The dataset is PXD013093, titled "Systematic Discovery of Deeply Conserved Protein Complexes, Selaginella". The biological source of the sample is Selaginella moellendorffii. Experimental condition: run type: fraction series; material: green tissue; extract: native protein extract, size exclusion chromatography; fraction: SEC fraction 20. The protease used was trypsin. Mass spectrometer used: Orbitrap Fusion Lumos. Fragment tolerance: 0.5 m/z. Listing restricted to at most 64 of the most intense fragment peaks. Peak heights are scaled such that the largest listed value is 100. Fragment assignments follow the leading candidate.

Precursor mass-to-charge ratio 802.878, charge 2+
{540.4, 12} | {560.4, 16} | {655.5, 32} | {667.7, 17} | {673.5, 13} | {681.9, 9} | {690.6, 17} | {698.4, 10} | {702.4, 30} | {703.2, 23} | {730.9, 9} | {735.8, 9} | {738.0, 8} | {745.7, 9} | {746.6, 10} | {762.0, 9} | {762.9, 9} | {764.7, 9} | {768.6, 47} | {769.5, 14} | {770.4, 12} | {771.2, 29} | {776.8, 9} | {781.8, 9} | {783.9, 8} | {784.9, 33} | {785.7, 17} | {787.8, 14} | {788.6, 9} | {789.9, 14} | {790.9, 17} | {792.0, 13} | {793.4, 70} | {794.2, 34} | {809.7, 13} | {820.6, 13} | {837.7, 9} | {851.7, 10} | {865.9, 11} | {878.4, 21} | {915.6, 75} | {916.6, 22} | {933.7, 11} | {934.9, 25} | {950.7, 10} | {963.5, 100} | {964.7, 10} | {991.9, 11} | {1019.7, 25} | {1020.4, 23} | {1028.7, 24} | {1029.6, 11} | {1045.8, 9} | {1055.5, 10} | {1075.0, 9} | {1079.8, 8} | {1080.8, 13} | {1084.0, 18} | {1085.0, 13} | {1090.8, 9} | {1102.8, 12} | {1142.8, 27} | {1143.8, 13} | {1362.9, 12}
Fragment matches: y4 540.4; y5 +D 655.5; y6 +L 768.6; y7 +F 915.6; y8 +L 1028.7; y9 +N 1142.8; y11 +GY 1362.9; y12++ +E 746.6; b6 690.6; b7 +F 837.7; b8 +L 950.7; b5-NH3 560.4; b6-NH3 673.5; b7-NH3 820.6; y6 iso1 769.5; y7 iso1 916.6; y8 iso1 1029.6; y9 iso1 1143.8
Possible identities: {"LEGYNLFLDM(ox)M(ox)AR": 0.99}
Chemical formula: C70H109N17O22S2
Calculated mass: 1603.7375 Da
Matched intensity: 32%
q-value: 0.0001
Residues whose order the peaks leave open: G3-Y4, M10-R13